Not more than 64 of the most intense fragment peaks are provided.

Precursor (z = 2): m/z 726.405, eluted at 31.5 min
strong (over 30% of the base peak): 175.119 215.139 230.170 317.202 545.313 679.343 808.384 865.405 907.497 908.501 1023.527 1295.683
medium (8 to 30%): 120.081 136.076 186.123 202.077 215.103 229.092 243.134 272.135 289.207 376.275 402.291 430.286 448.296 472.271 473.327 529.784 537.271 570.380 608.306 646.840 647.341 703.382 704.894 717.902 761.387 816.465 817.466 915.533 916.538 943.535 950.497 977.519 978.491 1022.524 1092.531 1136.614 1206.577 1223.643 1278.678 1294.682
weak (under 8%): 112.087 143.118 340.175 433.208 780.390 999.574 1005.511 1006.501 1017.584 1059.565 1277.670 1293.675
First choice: [+229.1629]-SIN[+0.9840]GTLVTFNR (confidence 99%)
Modified residues: a TMT 6/10/11-plex tag on the N-terminus and deamidation on N3; Chemical formula: C61[13C]4H107N16[15N]O20; Bond coverage: 7 of 10; Neutral mass: 1450.795 Da; Residues the ladder does not order: G4-T5, T8-N10
Fragment annotation: y1 (175.119); y8 (907.497); y9 (1022.524); b1 (317.202); b2 (430.286); b3 (545.313); b5 (703.382); b6 (816.465); b7 (915.533); y2-NH3 (272.135); a1 (289.207); a2 (402.291); Imm-R-NH3 (112.087); Imm-F (120.081); tag ion (230.170)

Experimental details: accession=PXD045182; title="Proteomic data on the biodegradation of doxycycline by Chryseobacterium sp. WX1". The sample derives from Chryseobacterium sp. P567. The sample: strain: WX1; material: cells; time: 24 h; medium: doxycycline degradation medium. Protease: trypsin. Instrument used: Orbitrap Exploris 480. Fragmentation used: HCD.